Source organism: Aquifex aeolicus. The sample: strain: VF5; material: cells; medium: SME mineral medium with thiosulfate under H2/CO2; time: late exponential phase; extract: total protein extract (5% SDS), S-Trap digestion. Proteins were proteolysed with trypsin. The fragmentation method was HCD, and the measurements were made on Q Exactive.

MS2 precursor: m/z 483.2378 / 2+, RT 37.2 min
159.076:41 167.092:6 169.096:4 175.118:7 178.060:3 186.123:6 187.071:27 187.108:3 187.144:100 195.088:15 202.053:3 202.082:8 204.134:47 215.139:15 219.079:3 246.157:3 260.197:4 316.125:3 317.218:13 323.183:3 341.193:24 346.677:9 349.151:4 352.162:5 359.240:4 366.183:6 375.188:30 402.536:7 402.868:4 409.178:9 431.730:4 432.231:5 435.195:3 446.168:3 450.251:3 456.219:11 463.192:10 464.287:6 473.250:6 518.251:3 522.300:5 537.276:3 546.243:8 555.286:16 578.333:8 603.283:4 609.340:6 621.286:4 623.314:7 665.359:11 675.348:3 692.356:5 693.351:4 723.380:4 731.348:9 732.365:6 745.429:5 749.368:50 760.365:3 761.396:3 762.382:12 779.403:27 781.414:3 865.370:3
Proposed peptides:
1) GENSNFIGK, 99%
Mods: none | Chemical formula: C41H64N12O15 | Precursor mass error: -0.4 ppm | Backbone bonds with an ion: 6 of 8 | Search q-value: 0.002 | Protein match: RCK C-terminal domain-containing protein (aq_2028, O67822) | Position in protein: 99-107 | Neutral mass: 964.461 Da
Ion assignments: 204.134 -> y2, 317.218 -> y3, 464.287 -> y4, 578.333 -> y5, 665.359 -> y6, 779.403 -> y7, 187.071 -> b2, 186.123 -> y2-H2O, 187.108 -> y2-NH3, 761.396 -> y7-H2O, 762.382 -> y7-NH3, 159.076 -> a2, 316.125 -> int. NSN, 349.151 -> int. SNF, 463.192 -> int. NSNF